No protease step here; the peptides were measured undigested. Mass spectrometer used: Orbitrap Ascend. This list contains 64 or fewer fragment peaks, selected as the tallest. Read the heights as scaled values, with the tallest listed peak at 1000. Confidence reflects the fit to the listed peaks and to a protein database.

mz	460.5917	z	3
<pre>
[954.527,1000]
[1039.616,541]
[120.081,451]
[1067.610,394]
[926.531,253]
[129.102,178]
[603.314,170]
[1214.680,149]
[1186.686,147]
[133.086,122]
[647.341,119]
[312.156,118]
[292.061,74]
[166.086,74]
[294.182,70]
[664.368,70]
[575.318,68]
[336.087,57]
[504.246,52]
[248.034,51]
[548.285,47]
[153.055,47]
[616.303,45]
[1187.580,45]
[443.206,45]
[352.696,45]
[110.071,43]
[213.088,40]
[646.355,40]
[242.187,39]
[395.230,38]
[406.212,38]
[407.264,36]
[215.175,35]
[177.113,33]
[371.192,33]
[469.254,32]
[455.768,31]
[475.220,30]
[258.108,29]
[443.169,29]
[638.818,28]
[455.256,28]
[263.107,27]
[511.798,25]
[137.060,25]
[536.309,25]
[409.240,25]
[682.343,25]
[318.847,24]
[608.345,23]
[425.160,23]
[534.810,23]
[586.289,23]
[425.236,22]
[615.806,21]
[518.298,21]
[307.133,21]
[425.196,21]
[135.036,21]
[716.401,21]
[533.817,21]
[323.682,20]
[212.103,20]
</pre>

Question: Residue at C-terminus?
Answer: Phenylalanine [F].

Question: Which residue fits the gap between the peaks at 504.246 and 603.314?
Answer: The gap amounts to 99.068; the matching residue is valine (V) at residue mass 99.068.

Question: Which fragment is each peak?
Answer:
120.081,imm. F
166.086,y1
294.182,y2
312.156,internal PDV
323.682,y5-18(2+)
371.192,internal IQE
407.264,y3
475.220,internal YPDV
504.246,b4
518.298,y4-18
536.309,y4
575.318,a5
586.289,b5-17
603.314,b5
646.355,y5-18
647.341,y5-17
664.368,y5
682.343,internal PDVIQE
716.401,b6
1186.686,a10
1214.680,b10

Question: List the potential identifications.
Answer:
1. KYPDVIQELKF - 99%

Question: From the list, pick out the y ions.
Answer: y1, y2, y3, y4 and y5.

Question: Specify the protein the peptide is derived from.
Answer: Metal transporter CNNM4 (CNNM4, Q6P4Q7), residues 580 to 590.

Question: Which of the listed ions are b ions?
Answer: b4, b5, b6 and b10.

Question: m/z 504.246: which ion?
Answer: The peak at m/z 504.246 is the ion b4, which here means the first 4 residues (KYPD), charge 1+.